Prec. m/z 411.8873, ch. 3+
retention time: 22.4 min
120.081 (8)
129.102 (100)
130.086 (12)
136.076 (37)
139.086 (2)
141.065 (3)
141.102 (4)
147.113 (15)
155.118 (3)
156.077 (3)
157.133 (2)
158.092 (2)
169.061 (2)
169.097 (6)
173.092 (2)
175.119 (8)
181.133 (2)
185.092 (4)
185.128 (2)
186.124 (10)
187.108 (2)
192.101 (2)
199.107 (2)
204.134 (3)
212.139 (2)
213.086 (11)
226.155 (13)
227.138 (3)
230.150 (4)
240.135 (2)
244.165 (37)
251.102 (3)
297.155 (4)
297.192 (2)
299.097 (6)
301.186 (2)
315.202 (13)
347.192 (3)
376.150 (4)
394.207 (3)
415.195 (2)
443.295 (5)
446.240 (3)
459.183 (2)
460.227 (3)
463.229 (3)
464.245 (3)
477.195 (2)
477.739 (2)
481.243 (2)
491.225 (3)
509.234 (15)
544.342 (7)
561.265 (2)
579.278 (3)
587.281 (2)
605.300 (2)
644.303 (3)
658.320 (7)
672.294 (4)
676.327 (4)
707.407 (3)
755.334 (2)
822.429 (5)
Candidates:
1. EGKPDYTKAPK	0.99
Molecular formula: C55H88N14O18
Error: -0.0 ppm
Share of listed intensity explained: 68%
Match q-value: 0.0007
Neutral mass: 1232.640 Da
Order not fixed by the main ion series: E1-P4
Assignments: 129.102: y(1)-H2O+, 130.086: y(1)-NH3+, 136.076: imm. Y, 147.113: y(1)+, 169.061: b(2)-H2O+, 226.155: y(2)-H2O+, 227.138: y(2)-NH3+, 244.165: y(2)+, 297.155: b(3)-H2O+, 297.192: y(3)-H2O+, 301.186: internal TKA, 315.202: y(3)+, 376.150: internal PDY, 394.207: b(4)-H2O+, 443.295: y(4)+, 460.227: b(8)++, 477.195: internal PDYT, 509.234: b(5)-H2O+, 544.342: y(5)+, 672.294: b(6)-H2O+, 676.327: internal PDYTKA, 707.407: y(6)+, 822.429: y(7)+

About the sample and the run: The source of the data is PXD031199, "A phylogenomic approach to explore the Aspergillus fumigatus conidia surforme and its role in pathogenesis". Sample details: material: conidial surface peptides (trypsin shaving); medium: potato dextrose agar. Enzymatic digestion was performed using trypsin. Mass spectrometer: Q Exactive HF.